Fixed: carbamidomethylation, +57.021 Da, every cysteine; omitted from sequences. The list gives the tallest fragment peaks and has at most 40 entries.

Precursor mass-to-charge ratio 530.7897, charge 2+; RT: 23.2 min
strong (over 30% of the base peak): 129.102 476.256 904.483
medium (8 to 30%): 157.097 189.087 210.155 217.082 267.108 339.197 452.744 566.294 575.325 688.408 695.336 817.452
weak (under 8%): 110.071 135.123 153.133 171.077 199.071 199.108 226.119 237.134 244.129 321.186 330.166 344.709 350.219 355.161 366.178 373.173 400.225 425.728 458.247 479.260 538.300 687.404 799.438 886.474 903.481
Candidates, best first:
1. GVSEIVHEGK[Label:13C(6)], near certain
Chemical formula: C39[13C]6H75N13O16
Calculated monoisotopic mass: 1059.5656 Da
Matched intensity: 93%
Bond coverage: 8 of 9
From protein: Fatty acid-binding protein, liver (Fabp1, P12710)
Residues: 37-46
Organism: Mus musculus
Residues whose order the peaks leave open: G1-V2
Peaks accounted for: imm. H 110.071; a2 129.102; y1-H2O 135.123; y1 153.133; b2 157.097; int(SE-CO) 189.087; int(SE-H2O) 199.071; y2 210.155; int(SE) 217.082; b3-H2O 226.119; int(VH) 237.134; b3 244.129; int(HE) 267.108; y3-H2O 321.186; int(SEI) 330.166; y3 339.197; y6(2+) 344.709; int(IVH) 350.219; b4-H2O 355.161; int(VHE) 366.178; b4 373.173; y7-H2O(2+) 400.225; y8(2+) 452.744; y4-H2O 458.247; y4 476.256; int(EIVH) 479.260; y5 575.325; y6 688.408; y7-H2O 799.438; y7 817.452; y8-H2O 886.474; y8 904.483

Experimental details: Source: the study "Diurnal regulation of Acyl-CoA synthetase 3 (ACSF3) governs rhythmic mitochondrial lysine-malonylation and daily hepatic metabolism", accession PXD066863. This one is from Mus musculus. Experimental condition: material: liver; genotype: Acsf3 knockdown (sh-Acsf3); time: 21 hour; extract: anti-malonyl-lysine antibody enrichment; spike-in: heavy SILAC liver reference mix. Enzyme: trypsin. Mass spectrometer Orbitrap Exploris 480, fragmentation HCD.